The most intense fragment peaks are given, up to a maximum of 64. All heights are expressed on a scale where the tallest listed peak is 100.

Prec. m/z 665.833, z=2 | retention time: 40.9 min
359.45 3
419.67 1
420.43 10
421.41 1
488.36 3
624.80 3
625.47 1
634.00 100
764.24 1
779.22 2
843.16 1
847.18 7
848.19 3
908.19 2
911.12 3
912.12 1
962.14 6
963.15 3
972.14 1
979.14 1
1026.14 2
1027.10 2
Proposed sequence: (itraq8)-DM(ox)FEEALR
Estimated confidence: probable, 90%
Mods: an iTRAQ 8-plex tag on the N-terminus and oxidation on M2
Bonds covered: 2 of 7
Measured neutral mass: 1329.651 Da
Stretches of unproven order: M2-E4, E5-R8
Fragment matches: 488.36 [y4+]; 911.12 [y7+]; 420.43 [b1+]; 421.41 [b1+ M+1]; 912.12 [y7+ M+1]

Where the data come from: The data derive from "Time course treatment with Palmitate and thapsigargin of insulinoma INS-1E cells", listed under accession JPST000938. Sample organism: Rattus rattus. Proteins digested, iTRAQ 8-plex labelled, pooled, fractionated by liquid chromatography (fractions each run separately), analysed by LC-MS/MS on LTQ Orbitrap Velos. Sample details: material: INS-1E insulinoma cells; strain: INS-1E. Peptides were produced with trypsin as the protease. The fragmentation method was CID, and the measurements were made on LTQ Orbitrap Velos. Fragment tolerance: 0.5 m/z.